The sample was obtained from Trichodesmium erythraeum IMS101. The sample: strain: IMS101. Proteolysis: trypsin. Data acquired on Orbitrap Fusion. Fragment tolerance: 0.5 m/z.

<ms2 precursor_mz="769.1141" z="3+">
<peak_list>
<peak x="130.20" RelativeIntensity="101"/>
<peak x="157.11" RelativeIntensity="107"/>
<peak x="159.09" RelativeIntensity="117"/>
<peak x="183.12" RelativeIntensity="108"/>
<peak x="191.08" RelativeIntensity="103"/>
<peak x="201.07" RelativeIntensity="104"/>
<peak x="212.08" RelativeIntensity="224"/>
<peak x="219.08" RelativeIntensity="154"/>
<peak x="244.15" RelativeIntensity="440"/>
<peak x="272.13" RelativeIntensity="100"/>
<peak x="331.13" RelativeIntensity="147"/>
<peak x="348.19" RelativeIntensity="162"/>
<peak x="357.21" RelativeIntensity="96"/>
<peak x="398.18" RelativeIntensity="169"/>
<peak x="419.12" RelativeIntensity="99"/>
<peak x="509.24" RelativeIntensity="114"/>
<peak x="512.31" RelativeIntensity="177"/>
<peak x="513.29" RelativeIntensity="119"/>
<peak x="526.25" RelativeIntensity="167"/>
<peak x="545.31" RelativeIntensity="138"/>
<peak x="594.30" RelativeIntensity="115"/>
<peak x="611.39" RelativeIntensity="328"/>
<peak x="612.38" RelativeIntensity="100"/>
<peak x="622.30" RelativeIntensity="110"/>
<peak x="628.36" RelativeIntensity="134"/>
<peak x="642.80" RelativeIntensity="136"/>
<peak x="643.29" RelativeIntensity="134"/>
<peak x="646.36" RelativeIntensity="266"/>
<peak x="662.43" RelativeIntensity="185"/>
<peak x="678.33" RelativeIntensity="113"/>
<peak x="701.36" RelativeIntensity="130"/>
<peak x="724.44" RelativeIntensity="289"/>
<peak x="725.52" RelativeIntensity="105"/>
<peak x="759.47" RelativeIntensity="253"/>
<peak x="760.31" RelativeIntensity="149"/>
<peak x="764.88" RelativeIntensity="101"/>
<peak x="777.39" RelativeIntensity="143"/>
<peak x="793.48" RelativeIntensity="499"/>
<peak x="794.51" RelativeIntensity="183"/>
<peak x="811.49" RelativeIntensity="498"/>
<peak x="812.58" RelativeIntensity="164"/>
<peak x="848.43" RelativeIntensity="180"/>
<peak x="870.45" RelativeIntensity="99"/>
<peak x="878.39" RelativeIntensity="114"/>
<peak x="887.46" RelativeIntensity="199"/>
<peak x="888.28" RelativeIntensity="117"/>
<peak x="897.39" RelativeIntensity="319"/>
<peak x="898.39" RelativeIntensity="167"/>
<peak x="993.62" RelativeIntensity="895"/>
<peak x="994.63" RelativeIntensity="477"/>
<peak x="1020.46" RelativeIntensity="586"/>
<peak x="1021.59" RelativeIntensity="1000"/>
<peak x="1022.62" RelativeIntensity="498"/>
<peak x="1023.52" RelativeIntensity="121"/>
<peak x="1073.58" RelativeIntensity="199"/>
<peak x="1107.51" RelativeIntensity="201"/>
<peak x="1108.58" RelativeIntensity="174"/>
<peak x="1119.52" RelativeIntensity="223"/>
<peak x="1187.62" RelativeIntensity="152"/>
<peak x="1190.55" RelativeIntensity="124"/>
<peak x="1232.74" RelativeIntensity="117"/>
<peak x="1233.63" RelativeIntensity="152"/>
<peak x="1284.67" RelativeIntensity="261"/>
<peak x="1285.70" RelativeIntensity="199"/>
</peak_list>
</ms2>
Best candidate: IRLEVISPLPNWQITTSLPK
Estimated probability: 0.99
Modifications: none
Calculated mass: 2304.3206 Da
Error: -0.0 ppm
Bonds covered: 13 of 19
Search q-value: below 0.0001
Protein: Peptidase M61 (Tery_1038, Q117B4)
Residues: 150-169
Species: Trichodesmium erythraeum
Residues the ladder does not order: I1-E4, P8-L9, T16-S17, P19-K20
Matched peaks:
b9	1021.59
a9	993.62
b7-H2O	793.48
b7	811.49
b9 isotope	1022.62
y2	244.15
b5	611.39
y16++	897.39
b6	724.44
y6	646.36
y11	1284.67
y7	759.47
y8	887.46
y9	1073.58
y11 isotope	1285.70
y15++	848.43
b4	512.31
b7 isotope	812.58
y10	1187.62
y7 isotope	760.31
y5	545.31
y11++	642.80
y6-H2O	628.36
y8 isotope	888.28
imm W	159.09
b11	1232.74
y10++ or b5-NH3	594.30
b6 isotope	725.52
b13-H2O++	764.88
b5 isotope	612.38
y8-NH3	870.45
y3	357.21